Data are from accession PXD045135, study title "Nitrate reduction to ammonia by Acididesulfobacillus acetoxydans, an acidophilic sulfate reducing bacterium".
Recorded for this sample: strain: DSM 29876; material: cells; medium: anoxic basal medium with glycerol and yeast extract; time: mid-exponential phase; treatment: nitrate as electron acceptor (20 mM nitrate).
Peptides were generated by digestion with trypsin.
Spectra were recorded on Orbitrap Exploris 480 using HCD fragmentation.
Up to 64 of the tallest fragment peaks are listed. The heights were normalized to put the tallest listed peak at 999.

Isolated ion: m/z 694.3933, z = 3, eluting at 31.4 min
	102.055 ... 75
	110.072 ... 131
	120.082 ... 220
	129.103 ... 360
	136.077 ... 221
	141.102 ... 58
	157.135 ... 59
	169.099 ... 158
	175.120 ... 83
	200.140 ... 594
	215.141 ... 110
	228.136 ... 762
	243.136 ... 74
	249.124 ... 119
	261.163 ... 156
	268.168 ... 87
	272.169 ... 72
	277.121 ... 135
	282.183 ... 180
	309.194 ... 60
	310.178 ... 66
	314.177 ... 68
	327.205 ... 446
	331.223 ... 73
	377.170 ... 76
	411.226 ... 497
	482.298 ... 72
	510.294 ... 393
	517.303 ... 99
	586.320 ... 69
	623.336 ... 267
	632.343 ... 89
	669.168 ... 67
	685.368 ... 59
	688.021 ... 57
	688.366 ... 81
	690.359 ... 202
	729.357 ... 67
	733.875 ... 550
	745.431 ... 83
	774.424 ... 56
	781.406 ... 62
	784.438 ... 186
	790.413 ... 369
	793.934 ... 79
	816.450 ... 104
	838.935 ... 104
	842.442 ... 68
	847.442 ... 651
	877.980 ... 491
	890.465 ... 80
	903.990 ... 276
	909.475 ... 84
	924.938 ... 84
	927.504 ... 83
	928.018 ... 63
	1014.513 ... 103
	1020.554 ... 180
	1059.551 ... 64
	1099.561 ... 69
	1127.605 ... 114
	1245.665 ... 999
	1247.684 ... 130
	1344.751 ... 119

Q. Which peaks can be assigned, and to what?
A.
102.055 → immonium E
120.082 → immonium F
129.103 → y1-H2O
141.102 → PA-CO internal
169.099 → PA internal
200.140 → a2
215.141 → LE-CO internal
228.136 → b2
243.136 → LE internal
268.168 → VPA internal
282.183 → PAL internal
309.194 → b3-H2O
310.178 → b3-NH3
327.205 → b3
411.226 → PALE internal
510.294 → PALEV internal
623.336 → y12++
632.343 → y6
745.431 → y7
793.934 → y15++
877.980 → y17++
927.504 → y18++
1020.554 → y10
1245.665 → y12
1247.684 → b12-H2O

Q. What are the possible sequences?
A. NLVPALEVPQGFALDGNKAK [0.99]

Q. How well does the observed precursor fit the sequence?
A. That is an error of +12.7 ppm, since the calculated m/z is 694.3845.